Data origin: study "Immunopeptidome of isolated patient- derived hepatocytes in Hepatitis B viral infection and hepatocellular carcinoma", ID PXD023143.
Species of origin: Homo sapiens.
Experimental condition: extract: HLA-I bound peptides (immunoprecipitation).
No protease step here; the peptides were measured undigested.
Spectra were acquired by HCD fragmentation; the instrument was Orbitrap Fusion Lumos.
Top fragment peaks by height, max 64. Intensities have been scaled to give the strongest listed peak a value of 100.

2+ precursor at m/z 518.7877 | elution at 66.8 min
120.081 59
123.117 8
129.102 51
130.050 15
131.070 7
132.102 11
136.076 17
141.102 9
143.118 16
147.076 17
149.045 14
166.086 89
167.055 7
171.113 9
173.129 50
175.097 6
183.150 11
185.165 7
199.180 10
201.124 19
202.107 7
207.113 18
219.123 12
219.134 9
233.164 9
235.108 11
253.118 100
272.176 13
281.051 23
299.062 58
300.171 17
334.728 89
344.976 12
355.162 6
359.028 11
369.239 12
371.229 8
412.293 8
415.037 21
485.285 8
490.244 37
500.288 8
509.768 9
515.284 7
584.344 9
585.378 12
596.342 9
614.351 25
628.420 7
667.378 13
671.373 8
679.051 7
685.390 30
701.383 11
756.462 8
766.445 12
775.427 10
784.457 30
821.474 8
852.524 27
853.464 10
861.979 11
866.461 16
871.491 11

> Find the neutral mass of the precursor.
1035.561 Da = 2 × (m/z − 1.00728).

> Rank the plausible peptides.
#1 GLKIGDTVSF, high, 99%

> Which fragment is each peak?
imm F at 120.08, a2 at 143.12, y1 at 166.09, b2 at 171.11, y2-H2O at 235.11, y2 at 253.12, b4 at 412.29, b6 at 584.34, b7-H2O at 667.38, b7 at 685.39, a8 at 756.46, b8-H2O at 766.45, b8 at 784.46, y8 at 866.46, b9 at 871.49

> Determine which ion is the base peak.
That peak, m/z 253.118, is y2: the last 2 residues (SF), charge 1+.

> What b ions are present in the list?
b2, b4, b6, b7, b8 and b9.